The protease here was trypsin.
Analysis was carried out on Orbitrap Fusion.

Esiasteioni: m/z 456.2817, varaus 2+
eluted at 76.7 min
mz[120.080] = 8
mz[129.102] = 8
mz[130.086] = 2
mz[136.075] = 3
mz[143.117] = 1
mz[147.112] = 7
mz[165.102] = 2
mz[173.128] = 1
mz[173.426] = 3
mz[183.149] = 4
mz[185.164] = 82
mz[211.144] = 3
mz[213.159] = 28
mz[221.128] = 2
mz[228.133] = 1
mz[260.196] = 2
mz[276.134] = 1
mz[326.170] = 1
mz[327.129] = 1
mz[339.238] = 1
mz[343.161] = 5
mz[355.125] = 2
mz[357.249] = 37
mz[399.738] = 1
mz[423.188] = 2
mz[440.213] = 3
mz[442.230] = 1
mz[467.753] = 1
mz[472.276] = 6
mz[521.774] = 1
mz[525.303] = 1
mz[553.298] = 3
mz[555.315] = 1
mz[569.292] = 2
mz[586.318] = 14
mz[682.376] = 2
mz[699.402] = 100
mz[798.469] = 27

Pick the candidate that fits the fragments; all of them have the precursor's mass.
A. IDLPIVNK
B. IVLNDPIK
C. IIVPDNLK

IVLNDPIK, listed as B.

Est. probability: 99%
Peak annotations: 129.102 y1-H2O+ | 130.086 y1-NH3+ | 147.112 y1+ | 183.149 int. PI-CO | 185.164 a2+ | 211.144 int. PI | 213.159 b2+ | 228.133 int. LN | 260.196 y2+ | 326.170 int. DPI | 327.129 int. NDP | 339.238 y3-H2O+ | 343.161 int. LND | 357.249 y3+ | 399.738 y7++ | 440.213 int. LNDP | 442.230 int. VLND | 472.276 y4+ | 555.315 b5+ | 569.292 y5-NH3+ | 586.318 y5+ | 682.376 y6-NH3+ | 699.402 y6+ | 798.469 y7+